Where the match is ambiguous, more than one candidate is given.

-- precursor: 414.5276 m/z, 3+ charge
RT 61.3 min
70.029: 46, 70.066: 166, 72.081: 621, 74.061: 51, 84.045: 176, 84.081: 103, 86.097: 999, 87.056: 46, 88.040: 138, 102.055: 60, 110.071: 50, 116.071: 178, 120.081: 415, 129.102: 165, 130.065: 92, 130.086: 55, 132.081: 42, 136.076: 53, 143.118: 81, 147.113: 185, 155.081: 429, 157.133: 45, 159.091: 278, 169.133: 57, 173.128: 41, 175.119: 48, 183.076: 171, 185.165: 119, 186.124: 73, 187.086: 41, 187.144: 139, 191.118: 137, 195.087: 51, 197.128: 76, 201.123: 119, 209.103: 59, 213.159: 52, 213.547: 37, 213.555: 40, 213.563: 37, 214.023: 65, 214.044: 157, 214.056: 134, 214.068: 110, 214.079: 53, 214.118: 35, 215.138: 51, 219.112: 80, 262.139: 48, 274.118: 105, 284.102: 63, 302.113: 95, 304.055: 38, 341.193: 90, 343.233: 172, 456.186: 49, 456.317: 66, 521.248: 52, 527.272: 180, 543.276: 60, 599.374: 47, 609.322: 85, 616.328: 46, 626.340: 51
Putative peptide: EADWNVWGHK, probability 0.99
PTMs: none
Molecular formula: C57H76N16O16
Calculated mass: 1240.5625 Da
Precursor mass error: -1.2 ppm
Matched intensity: 32%
Bonds covered: 5 of 9
Protein: Dihydropteroate synthase (CNAG_02786, J9VKG7)
Protein positions: 169-178
Organism: Cryptococcus neoformans
Observed mass: 1240.561 Da
Stretches of unproven order: E1-A2, D3-N5, G8-H9
Assigned peaks: Imm-V 72.081, y_1^2+ 74.061, Imm-E-18 84.045, Imm-K-17 84.081, Imm-N 87.056, Imm-D 88.040, a_1 102.055, Imm-H 110.071, y_1-18 129.102, y_1-17 130.086, y_1 147.113, Imm-W 159.091, b_2-18 183.076, y_3 341.193, y_8^2+ 521.248, y_4 527.272, y_5 626.340

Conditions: Sample organism: Cryptococcus neoformans VNI. Recorded for this sample: strain: clinical isolate 2807 (VNI); material: cytoplasmic protein extract of yeast cells; medium: minimal medium. The peptides result from digestion with trypsin. Instrument used: Q Exactive HF.